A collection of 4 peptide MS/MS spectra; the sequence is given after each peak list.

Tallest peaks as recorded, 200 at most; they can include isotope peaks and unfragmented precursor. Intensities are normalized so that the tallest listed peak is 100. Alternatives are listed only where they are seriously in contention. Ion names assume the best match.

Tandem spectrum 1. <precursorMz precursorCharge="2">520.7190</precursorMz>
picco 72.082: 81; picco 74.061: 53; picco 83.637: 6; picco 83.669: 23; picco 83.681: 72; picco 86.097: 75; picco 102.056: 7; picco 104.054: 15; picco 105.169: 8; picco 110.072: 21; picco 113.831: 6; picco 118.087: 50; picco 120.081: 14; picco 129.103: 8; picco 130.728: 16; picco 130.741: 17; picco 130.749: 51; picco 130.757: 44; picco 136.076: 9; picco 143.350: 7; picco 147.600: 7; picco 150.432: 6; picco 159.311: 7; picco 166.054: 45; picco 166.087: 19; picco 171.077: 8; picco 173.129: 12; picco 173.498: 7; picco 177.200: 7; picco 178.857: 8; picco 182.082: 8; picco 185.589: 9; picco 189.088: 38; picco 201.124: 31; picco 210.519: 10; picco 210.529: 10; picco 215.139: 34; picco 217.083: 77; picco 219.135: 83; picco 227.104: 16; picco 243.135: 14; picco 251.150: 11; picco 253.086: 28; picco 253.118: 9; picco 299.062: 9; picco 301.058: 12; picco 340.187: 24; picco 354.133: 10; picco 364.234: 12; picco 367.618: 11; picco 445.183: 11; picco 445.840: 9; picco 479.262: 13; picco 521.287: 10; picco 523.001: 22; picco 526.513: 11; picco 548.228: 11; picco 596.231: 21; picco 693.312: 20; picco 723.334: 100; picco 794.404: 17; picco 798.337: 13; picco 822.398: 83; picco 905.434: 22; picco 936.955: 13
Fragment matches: imm. T = 74.061 | imm. L/I = 86.097 | imm. E = 102.056 | imm. M = 104.054 | y1 = 166.054 | a2 = 189.088 | b2 = 217.083 | y2 = 253.086 | internal PEL = 340.187 | y3 = 354.133 | y6 = 693.312
Putative peptide: SEMPELTSM[Oxidation] - 0.99
Formula: C41H69N9O18S2 | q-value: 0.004 | Source protein: Myeloperoxidase (MPO, P05164) | Location: 407-415 | Species: Homo sapiens | Measured neutral mass: 1039.423 Da | Order taken from the database: S1-E2, P4-L6

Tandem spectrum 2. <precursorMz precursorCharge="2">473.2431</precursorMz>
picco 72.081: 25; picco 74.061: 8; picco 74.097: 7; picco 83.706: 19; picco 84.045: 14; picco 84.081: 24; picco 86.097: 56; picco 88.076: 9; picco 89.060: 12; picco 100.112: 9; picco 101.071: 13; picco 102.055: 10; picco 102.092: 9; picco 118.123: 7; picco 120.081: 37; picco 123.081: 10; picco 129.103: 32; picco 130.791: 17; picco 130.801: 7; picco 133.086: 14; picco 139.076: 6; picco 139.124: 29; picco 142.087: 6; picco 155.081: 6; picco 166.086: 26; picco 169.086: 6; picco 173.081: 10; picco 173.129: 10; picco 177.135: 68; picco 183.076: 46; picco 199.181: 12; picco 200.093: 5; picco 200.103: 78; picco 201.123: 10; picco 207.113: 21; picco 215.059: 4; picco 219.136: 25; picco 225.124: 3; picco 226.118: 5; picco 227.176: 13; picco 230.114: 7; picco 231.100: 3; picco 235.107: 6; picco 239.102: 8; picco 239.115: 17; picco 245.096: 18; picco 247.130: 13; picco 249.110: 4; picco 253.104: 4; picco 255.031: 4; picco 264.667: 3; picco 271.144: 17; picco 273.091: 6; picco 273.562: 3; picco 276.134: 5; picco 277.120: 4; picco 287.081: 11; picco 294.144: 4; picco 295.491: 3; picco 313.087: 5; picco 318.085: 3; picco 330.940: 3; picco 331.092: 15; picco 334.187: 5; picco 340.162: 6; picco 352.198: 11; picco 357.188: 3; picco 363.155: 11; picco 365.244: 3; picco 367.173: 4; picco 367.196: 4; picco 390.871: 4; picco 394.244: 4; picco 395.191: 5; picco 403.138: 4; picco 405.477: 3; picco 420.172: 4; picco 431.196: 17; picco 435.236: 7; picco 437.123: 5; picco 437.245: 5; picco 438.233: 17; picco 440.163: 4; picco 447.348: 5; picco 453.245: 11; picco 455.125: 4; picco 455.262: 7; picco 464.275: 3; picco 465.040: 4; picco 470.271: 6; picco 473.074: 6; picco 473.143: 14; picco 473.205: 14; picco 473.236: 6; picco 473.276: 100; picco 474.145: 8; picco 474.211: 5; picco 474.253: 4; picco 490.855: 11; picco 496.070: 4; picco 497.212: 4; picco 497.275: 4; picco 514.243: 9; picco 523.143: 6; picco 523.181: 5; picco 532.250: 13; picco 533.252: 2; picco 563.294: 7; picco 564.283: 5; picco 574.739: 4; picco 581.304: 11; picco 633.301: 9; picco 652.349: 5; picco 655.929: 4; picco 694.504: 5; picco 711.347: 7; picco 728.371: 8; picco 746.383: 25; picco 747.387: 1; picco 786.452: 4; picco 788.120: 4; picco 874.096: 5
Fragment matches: imm. T = 74.061 | imm. Q-NH3 = 84.045 | imm. L/I = 86.097 | imm. Q = 101.071 | imm. F = 120.081 | y1 = 166.086 | b2-NH3 = 183.076 | b2 = 200.103 | y2-H2O = 276.134 | y2-NH3 = 277.120 | y2 = 294.144 | internal LTH-H2O = 334.187 | internal THT = 340.162 | internal LTH = 352.198 | internal HTQ = 367.173 | y3 = 395.191 | internal LTHT = 453.245 | y4-H2O = 514.243 | y4 = 532.250 | y4 iso1 = 533.252 | y5 = 633.301 | b6 = 652.349 | y6-H2O = 728.371 | y6 = 746.383 | y6 iso1 = 747.387
Putative peptide: AQLTHTQF - 0.99
Formula: C42H64N12O13 | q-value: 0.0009 | Source protein: Msx2-interacting protein (SPEN, Q96T58) | Location: 3318-3325 | Species: Homo sapiens | Measured neutral mass: 944.472 Da | Order taken from the database: A1-Q2

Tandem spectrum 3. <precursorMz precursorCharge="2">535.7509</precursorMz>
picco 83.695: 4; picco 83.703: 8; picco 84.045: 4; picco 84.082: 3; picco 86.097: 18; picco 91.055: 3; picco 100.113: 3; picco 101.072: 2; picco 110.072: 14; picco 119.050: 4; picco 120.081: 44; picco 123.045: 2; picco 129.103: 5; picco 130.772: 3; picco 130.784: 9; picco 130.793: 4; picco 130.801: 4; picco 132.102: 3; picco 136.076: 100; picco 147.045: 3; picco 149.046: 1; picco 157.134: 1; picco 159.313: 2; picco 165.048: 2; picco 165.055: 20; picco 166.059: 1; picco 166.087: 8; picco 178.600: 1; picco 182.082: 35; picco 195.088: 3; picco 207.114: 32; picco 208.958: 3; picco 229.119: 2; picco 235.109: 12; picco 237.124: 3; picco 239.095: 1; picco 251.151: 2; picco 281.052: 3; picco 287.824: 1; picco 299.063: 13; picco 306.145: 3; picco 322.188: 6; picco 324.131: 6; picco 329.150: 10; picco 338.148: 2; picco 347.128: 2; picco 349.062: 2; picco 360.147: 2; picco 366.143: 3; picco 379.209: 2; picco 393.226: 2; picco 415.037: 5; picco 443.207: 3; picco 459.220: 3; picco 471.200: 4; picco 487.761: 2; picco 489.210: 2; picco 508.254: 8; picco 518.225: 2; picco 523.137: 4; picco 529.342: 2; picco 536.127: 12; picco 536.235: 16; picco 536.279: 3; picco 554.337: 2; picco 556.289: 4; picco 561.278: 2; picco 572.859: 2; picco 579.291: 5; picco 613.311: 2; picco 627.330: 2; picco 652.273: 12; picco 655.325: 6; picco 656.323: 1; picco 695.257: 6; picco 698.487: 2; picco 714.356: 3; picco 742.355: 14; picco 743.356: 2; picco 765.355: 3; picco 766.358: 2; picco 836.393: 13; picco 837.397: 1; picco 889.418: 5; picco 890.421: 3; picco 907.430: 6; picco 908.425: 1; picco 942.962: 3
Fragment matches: imm. E-H2O = 84.045 | imm. L/I = 86.097 | imm. H = 110.072 | imm. F = 120.081 | imm. Y = 136.076 | y1 = 182.082 | internal HG = 195.088 | a2 = 207.114 | b2 = 235.109 | internal LH = 251.151 | b3 = 306.145 | internal ALH = 322.188 | internal HGE = 324.131 | y2 = 329.150 | internal ALHG = 379.209 | internal AALH = 393.226 | internal HGEF = 471.200 | b5 = 556.289 | b6 = 613.311 | y5 = 652.273 | a7 = 714.356 | b7 = 742.355 | b7 iso1 = 743.356 | y6 = 765.355 | y6 iso1 = 766.358 | y7 = 836.393 | y7 iso1 = 837.397 | b8 = 889.418 | b8 iso1 = 890.421 | y8 = 907.430
Putative peptide: YAALHGEFY - 0.99
Formula: C52H67N11O14 | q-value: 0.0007 | Source protein: LIM domain-containing protein 2 (LIMD2, Q9BT23) | Location: 79-87 | Species: Homo sapiens | Measured neutral mass: 1069.487 Da | Order taken from the database: none

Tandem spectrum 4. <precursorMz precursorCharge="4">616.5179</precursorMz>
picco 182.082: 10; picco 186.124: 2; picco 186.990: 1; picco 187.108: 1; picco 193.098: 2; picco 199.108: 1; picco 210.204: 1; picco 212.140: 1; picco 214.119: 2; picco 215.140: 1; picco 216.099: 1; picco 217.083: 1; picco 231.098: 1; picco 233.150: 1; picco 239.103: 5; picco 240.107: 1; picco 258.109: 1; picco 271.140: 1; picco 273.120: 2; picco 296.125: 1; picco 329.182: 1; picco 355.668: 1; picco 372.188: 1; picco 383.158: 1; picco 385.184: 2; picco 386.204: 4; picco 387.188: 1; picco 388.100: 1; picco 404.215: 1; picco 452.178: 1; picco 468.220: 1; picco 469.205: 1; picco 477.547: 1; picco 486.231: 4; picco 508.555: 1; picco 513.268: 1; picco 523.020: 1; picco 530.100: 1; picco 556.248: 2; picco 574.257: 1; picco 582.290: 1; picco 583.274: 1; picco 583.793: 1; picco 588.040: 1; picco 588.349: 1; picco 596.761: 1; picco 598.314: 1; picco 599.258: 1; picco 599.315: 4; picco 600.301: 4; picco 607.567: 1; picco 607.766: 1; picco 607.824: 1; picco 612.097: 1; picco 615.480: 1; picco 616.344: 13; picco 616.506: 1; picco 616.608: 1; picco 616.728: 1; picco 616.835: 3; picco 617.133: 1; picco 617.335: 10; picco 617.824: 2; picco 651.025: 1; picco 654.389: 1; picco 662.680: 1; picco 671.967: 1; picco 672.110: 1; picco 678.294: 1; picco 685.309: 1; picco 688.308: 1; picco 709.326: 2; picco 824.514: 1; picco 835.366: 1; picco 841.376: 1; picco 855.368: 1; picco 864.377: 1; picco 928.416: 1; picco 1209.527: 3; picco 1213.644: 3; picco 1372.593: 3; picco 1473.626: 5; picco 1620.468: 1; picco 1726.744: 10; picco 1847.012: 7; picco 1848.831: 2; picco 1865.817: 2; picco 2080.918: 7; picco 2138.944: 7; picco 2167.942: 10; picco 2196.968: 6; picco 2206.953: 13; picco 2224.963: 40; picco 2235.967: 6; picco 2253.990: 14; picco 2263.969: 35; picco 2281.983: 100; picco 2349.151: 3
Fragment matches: y1 = 182.082 | internal SQ = 216.099 | b2 = 217.083 | y2 = 239.103 | y2 iso1 = 240.107 | internal QSG = 273.120 | y3 = 296.125 | y4 = 383.158 | b6-H2O = 556.248 | b6 = 574.257 | y15++ = 835.366 | y8 = 841.376 | b16++ = 855.368 | y9 = 928.416 | b12 = 1209.527 | b13 = 1372.593 | y16 = 1726.744 | b17 = 1865.817 | b19 = 2080.918 | b20 = 2167.942 | a21 = 2196.968 | b21-H2O = 2206.953 | b21 = 2224.963 | a22 = 2253.990 | b22-H2O = 2263.969 | b22 = 2281.983
Putative peptide: ESRSGGYGGSRDYYSSRSQSGGY - 0.90
Formula: C101H147N33O40 | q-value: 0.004 | Source protein: Cold-inducible RNA-binding protein (CIRBP, Q14011) | Location: 129-151 | Species: Homo sapiens | Measured neutral mass: 2462.042 Da | Order taken from the database: E1-S2, R3-G6, G9-D12, S18-Q19

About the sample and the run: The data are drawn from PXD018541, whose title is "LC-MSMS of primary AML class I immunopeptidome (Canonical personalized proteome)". Organism: Homo sapiens. These are peptides measured without any protease digest. Mass spectrometer: Q Exactive HF.